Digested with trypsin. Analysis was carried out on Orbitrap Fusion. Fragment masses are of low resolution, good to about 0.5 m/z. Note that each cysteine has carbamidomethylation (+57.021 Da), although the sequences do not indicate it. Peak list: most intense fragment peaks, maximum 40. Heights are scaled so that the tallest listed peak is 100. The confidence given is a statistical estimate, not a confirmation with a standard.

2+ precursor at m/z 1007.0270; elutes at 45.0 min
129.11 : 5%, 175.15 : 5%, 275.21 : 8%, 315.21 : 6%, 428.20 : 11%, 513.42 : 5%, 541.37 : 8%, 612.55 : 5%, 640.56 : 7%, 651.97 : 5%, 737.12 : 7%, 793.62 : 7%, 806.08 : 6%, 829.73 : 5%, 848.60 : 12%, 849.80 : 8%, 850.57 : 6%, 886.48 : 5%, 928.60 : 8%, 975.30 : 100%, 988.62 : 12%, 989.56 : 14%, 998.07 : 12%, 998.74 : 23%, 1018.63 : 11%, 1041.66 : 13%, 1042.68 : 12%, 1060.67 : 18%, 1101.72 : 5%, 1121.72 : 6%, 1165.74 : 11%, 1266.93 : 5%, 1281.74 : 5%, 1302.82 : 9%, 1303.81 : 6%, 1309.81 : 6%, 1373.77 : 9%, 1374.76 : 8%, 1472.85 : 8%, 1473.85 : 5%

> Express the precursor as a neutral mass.
That works out to 2012.039 Da: (m/z − 1.00728) × 2.

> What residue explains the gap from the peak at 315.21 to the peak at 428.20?
Spacing 112.99 -> leucine or isoleucine (L/I), residue mass 113.08.

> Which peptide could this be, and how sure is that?
AGADIIVAHM(+15.99)GLTTSGNIGAK (prob. 99%)

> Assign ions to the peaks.
275.21 = y3 | 1018.63 = y11 | 1302.82 = y13 | 651.97 = y13^2 | 1373.77 = y14 | 1472.85 = y15 | 737.12 = y15^2 | 793.62 = y16^2 | 129.11 = b2 | 315.21 = b4 | 428.20 = b5 | 640.56 = b7 | 1266.93 = b13 | 513.42 = a6 | 612.55 = a7 | 848.60 = y9 or b9 | 1165.74 = y12 or b12 | 998.07 = parent-H2O^2 | 1303.81 = y13+i | 1374.76 = y14+i | 1473.85 = y15+i